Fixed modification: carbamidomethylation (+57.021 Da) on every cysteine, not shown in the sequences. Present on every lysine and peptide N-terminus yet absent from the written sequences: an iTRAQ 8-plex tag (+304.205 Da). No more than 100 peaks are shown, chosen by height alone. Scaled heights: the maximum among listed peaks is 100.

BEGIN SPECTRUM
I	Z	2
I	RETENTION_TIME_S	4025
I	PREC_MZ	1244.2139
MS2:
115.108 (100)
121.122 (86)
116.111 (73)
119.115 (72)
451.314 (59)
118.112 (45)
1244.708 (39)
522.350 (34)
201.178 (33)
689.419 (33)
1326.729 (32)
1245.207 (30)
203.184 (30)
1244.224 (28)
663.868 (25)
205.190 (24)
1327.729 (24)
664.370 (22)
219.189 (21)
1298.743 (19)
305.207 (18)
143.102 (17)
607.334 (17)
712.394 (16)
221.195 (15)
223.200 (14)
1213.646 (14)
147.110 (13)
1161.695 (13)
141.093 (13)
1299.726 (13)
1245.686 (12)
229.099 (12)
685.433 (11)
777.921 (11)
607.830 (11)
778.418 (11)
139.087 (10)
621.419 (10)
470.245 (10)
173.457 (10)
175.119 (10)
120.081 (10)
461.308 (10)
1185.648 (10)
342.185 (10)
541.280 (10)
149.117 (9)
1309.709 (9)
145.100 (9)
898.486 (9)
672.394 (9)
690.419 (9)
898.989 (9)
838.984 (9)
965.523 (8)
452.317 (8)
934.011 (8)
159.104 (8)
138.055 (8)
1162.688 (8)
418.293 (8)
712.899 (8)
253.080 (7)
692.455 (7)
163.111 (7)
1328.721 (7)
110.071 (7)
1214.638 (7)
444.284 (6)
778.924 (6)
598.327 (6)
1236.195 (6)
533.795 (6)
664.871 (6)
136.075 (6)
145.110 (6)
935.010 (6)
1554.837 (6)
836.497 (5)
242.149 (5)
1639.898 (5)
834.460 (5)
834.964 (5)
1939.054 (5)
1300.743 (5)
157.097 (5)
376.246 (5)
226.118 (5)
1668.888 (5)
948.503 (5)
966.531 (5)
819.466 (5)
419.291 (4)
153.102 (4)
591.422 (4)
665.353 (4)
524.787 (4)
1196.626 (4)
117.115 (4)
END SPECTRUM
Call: RIDFETFLPMLQAVAK - confident, 99%
Modifications: only the fixed ones
Elemental formula: C101[13C]14H187N27[15N]2O29S
Explained intensity: 58%
Protein: Myosin light chain 6B (MYL6B, A0A8D0SAV9)
Fragment annotation:
* 451.314 = y1
* 522.350 = y2
* 621.419 = y3
* 692.455 = y4
* 1161.695 = y8
* 461.308 = b1
* 689.419 = b3
* 836.497 = b4
* 965.523 = b5
* 1213.646 = b7
* 1326.729 = b8
* 663.868 = b8++
* 712.394 = b9++
* 1554.837 = b10
* 777.921 = b10++
* 834.460 = b11++
* 898.486 = b12++
* 934.011 = b13++
* 672.394 = b3-NH3
* 819.466 = b4-NH3
* 948.503 = b5-NH3
* 1196.626 = b7-NH3
* 1309.709 = b8-NH3
* 1185.648 = a7
* 242.149 = AVA internal
* 342.185 = LPM internal
* 541.280 = PMLQA internal
* 115.108 = reporter
* 116.111 = reporter
* 117.115 = reporter
* 118.112 = reporter
* 119.115 = reporter
* 121.122 = reporter
* 452.317 = y1 isotope
* 664.370 = b8++ isotope
* 664.871 = b8++ 2nd isotope
* 690.419 = b3 isotope
* 712.899 = b9++ isotope
* 778.418 = b10++ isotope
* 778.924 = b10++ 2nd isotope
* 834.964 = b11++ isotope
* 898.989 = b12++ isotope
* 966.531 = b5 isotope
* 1327.729 = b8 isotope

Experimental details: The sample was obtained from Sus scrofa domesticus. Experimental condition: run type: fraction series; strain: Duroc x Landrace x Large White crossbred; material: longissimus dorsi skeletal muscle; multiplexed diets: control (1.31% lysine), lysine deficiency (0.83% lysine), lysine rescue, pooled reference; fraction: 14. Proteolytic enzyme: trypsin. The fragmentation method was HCD, and the measurements were made on Orbitrap Fusion.